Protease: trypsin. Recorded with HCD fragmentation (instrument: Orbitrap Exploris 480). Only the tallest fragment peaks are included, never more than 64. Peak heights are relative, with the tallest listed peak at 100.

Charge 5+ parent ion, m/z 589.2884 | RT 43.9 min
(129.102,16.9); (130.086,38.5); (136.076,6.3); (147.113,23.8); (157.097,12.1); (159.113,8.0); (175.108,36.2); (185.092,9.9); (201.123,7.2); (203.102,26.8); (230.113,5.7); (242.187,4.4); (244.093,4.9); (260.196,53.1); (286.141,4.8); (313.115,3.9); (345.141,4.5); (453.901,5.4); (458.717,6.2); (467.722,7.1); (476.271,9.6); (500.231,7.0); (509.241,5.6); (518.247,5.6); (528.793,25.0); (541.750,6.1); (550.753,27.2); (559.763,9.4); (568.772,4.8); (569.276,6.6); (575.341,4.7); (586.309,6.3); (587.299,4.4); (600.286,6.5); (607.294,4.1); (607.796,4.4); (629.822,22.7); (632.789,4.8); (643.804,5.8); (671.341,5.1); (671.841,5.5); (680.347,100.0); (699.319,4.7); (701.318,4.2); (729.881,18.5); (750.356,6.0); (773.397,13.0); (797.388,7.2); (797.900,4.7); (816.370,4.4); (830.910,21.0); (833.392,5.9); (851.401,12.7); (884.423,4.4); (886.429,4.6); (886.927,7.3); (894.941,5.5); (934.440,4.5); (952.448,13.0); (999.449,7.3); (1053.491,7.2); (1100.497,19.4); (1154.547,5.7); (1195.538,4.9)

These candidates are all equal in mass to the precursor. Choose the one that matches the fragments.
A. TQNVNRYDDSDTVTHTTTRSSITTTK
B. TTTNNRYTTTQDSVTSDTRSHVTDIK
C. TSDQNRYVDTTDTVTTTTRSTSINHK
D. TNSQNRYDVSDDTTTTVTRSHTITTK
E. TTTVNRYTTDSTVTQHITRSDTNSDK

Best fit: B

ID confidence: very high, 99%
Annotation: 129.102: y1-H2O+; 130.086: y1-NH3+; 136.076: imm. Y; 147.113: y1+; 175.108: a2+; 185.092: b2-H2O+; 201.123: int VT; 203.102: b2+; 230.113: int TQ; 242.187: y2-H2O+; 244.093: int QD; 260.196: y2+; 286.141: b3-H2O+; 345.141: int TQD; 453.901: y12+++; 467.722: b8-H2O++; 476.271: y4+; 518.247: b9-H2O++; 528.793: y9++; 568.772: b10-H2O++; 569.276: b10-H2O++ isotope; 575.341: y5+; 586.309: y10++; 629.822: y11++; 671.341: y12-H2O++; 671.841: y12-H2O++ isotope; 680.347: y12++; 699.319: b12++; 729.881: y13++; 773.397: y14++; 830.910: y15++; 833.392: b7-H2O+; 851.401: b7+; 886.429: y16-NH3++; 886.927: y16-NH3++ isotope; 894.941: y16++; 934.440: b8-H2O+; 952.448: b8+; 1053.491: b9+; 1154.547: b10+